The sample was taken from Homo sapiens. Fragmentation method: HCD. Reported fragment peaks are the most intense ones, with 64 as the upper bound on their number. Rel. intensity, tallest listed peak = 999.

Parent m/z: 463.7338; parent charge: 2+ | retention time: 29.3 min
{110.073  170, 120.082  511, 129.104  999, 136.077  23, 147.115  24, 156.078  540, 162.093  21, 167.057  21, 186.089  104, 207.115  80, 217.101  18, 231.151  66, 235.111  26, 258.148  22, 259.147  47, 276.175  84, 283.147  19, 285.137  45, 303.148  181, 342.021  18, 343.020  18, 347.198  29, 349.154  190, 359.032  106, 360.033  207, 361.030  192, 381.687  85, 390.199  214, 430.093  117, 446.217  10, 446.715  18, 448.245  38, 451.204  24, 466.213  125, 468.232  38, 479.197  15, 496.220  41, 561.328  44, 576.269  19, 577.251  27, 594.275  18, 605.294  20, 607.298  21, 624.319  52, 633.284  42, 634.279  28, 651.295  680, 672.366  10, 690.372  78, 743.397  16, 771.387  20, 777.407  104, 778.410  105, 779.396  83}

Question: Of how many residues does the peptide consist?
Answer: The peptide has 7 residues.

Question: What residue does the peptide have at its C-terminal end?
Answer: Histidine, H.

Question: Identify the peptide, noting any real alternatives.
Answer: FKGQYFH
Estimated confidence: almost certain
Also possible: none found

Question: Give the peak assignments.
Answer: y1 = 156.078; y2 = 303.148; y3 = 466.213; y4 = 594.275; y5 = 651.295; y6 = 779.396; y6++ = 390.199; b2 = 276.175; b5 = 624.319; b6 = 771.387; y2-H2O = 285.137; y4-NH3 = 577.251; y6-NH3++ = 381.687; b2-NH3 = 259.147; b5-NH3 = 607.298; a6 = 743.397; GQ internal = 186.089; GQY internal = 349.154; immonium H = 110.073; immonium F = 120.082; immonium Y = 136.077

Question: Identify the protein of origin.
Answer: Flavin-containing monooxygenase 1 (FMO1, Q01740), residues 166 to 172; it is shared, with other genes numbering 2.

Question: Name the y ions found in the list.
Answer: y1, y2, y3, y4, y5 and y6.